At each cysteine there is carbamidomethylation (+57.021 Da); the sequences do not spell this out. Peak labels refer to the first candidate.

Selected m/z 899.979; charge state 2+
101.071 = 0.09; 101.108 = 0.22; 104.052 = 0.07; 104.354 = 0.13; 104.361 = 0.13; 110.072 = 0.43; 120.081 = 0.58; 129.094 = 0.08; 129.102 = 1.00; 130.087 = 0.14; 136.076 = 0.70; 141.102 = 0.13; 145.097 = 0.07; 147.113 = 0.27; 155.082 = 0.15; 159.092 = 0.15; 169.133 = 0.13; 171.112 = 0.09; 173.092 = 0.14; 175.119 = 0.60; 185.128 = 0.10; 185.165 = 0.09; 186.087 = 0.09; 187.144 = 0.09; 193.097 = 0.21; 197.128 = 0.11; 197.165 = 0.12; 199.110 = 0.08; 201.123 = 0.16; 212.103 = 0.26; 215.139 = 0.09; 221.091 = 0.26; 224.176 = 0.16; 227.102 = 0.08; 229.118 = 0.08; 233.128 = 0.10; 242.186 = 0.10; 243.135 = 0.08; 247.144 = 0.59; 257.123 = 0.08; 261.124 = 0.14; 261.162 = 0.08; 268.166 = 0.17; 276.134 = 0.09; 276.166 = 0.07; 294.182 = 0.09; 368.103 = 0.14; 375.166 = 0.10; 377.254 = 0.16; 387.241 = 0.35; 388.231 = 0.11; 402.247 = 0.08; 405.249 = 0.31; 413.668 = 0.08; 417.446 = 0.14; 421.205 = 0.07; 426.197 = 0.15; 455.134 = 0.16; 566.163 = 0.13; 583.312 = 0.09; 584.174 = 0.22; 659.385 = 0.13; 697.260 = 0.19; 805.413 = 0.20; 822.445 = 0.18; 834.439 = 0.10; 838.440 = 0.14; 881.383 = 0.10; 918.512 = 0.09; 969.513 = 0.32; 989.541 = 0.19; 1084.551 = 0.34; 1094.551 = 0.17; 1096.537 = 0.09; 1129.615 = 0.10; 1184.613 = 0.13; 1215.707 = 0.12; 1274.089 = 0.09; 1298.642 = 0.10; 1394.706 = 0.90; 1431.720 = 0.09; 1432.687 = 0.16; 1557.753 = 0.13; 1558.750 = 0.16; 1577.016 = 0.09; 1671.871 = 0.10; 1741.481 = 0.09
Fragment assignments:
- y1 +R, 175.12
- y3 +VQ, 402.25
- y6 +SGI, 659.39
- y7 +Y, 822.45
- y8 +F, 969.51
- y9 +D, 1084.55
- y12 +PNV, 1394.71
- y13 +Y, 1557.75
- b2 +KL, 242.19
- b3 +Y, 405.25
- y7-NH3, 805.41
- b2-H2O, 224.18
- b3-H2O, 387.24
- a1, 101.11
- a3, 377.25
- int(YPN), 375.17
- int(YSGI), 421.21
- int(PNVD), 426.20
- Imm-Q, 101.07
- Imm-F, 120.08
- Imm-Y, 136.08
- y13 13C, 1558.75
Peptide: KLYPNVDFYSGIVQR - 0.99
PTMs: none
Calculated monoisotopic mass: 1797.9414 Da
Cleavages seen: 8 of 14
From protein: Citrate synthase (gltA, A0ABR4RII2)
Location: 365-379
Taxon: Bordetella bronchiseptica
Precursor neutral mass: 1797.943 Da

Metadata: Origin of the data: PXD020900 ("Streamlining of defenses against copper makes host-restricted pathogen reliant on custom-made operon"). The biological material was derived from Bordetella bronchiseptica. Sample details: material: cells; medium: Stainer-Scholte medium. The enzyme used for digestion was trypsin. Instrument for these spectra: Q Exactive.